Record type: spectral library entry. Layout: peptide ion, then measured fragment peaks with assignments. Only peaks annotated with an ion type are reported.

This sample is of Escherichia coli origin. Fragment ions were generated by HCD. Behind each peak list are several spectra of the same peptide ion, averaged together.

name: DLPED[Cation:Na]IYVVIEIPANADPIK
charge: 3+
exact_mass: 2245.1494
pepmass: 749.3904
productMz: [102.055, 129.102, 130.086, 136.076, 147.113, 199.108, 201.124, 227.102, 229.119, 260.197, 357.250, 372.154, 427.219, 455.211, 728.397, 825.448, 939.441, 967.442, 1038.510, 1066.512, 1280.640, 1308.643]
ab: [9, 19, 16, 22, 32, 15, 100, 15, 16, 8, 42, 9, 9, 12, 8, 38, 9, 11, 11, 13, 9, 12]
ann: ["imm(E)", "y(1)-18", "y(1)-17", "imm(Y)", "y(1)", "internal-PE-28", "a(2)", "internal-PE", "b(2)", "y(2)", "y(3)", "internal-ANAD", "a(4)", "b(4)", "y(7)", "y(8)", "a(8)", "b(8)", "a(9)", "b(9)", "a(11)", "b(11)"]
Posterior probability: 99%

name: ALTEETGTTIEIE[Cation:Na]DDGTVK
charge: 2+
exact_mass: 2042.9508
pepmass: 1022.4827
productMz: [102.055, 129.103, 130.087, 147.113, 157.134, 185.129, 201.124, 203.103, 246.181, 259.094, 268.166, 286.177, 397.211, 404.251, 415.224, 519.281, 898.415, 1027.468, 1140.554, 1241.596, 1342.628, 1399.663, 1482.709, 1500.706, 1525.690, 1629.767, 1640.729]
ab: [14, 47, 43, 82, 100, 79, 11, 26, 42, 11, 34, 34, 16, 32, 10, 19, 15, 14, 18, 14, 11, 28, 13, 25, 19, 16, 20]
ann: ["imm(E)", "y(1)-18", "y(1)-17", "y(1)", "a(2)", "b(2)", "internal-TV", "internal-TT", "y(2)", "internal-EE", "b(3)-18", "b(3)", "b(4)-18", "y(4)", "b(4)", "y(5)", "y(8)", "y(9)", "y(10)", "y(11)", "y(12)", "y(13)", "y(14)-18", "y(14)", "b(14)", "y(15)", "b(15)"]
Posterior probability: 99%

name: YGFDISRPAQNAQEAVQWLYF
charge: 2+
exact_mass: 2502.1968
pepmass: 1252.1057
productMz: [228.136, 249.162, 272.178, 277.157, 287.152, 299.174, 300.174, 315.147, 411.204, 414.216, 483.189, 739.347, 789.376, 816.387, 824.896, 839.411, 874.434, 938.462, 1007.501, 1031.501, 1032.002, 1088.045, 1088.545, 1135.561, 1249.612, 1320.644, 1448.704, 1577.750, 1648.787, 1719.861, 1747.859]
ab: [26, 20, 35, 18, 21, 18, 45, 48, 29, 17, 23, 17, 41, 25, 71, 76, 36, 32, 19, 48, 68, 26, 41, 27, 24, 34, 35, 44, 45, 48, 100]
ann: ["internal-VQ", "internal-LY-28", "internal-WL-28", "internal-LY", "internal-QW-28", "internal-AVQ", "internal-WL", "internal-QW", "internal-PAQN", "internal-VQW", "b(4)", "y(5)-17", "b(14)(2+)", "b(15)-17(2+)", "b(15)(2+)", "b(7)", "b(16)(2+)", "b(17)(2+)", "b(9)", "b(18)(2+)", "b(18)(2+) M+1", "b(19)(2+)", "b(19)(2+) M+1", "b(10)", "b(11)", "b(12)", "b(13)", "b(14)", "b(15)", "a(16)", "b(16)"]
Posterior probability: 99%